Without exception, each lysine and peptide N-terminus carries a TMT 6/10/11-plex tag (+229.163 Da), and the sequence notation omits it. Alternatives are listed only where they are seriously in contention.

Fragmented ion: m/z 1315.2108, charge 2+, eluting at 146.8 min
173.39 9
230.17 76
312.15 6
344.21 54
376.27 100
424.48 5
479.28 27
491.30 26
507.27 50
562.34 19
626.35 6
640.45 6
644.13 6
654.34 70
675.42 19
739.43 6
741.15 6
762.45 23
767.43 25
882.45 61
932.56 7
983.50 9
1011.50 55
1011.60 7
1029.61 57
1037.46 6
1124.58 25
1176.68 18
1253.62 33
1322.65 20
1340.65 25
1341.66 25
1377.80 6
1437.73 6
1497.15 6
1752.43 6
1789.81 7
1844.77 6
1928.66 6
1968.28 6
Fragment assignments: 376.27 y1 | 491.30 y2 | 562.34 y3 | 675.42 y4 | 762.45 y5 | 932.56 y7 | 1029.61 y8 | 1176.68 y9 | 344.21 b1 | 507.27 b2 | 654.34 b3 | 767.43 b4 | 882.45 b5 | 1011.50 b6 | 1124.58 b7 | 1253.62 b8 | 1340.65 b9 | 1011.60 y8-H2O | 1322.65 b9-H2O | 479.28 a2 | 626.35 a3 | 739.43 a4 | 983.50 a6 | 230.17 cleaved tag | 1341.66 b9 M+1
Candidates, best first:
- NYFIDEIESIFPGLSLADK, very strong, 99%
Mods: only the fixed ones
Cleavages seen: 17 of 18
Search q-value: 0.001
Protein match: MICOS complex subunit Mic60 (Mitofilin, P91928)
Taxon: Drosophila melanogaster
Neutral mass: 2628.407 Da
Stretches of unproven order: G13-L14

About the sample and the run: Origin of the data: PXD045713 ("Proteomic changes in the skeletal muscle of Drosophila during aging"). The biological source of the sample is Drosophila melanogaster. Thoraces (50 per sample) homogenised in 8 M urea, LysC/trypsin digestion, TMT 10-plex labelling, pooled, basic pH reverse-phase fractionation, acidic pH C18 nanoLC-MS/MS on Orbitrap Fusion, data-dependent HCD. The sample: run type: fraction series; strain: w1118; material: thorax (skeletal muscle), male; mixed conditions: age 1 week and 8 weeks; fraction: 2. The protease here was trypsin. Acquisition details: instrument Orbitrap Fusion, fragmentation HCD.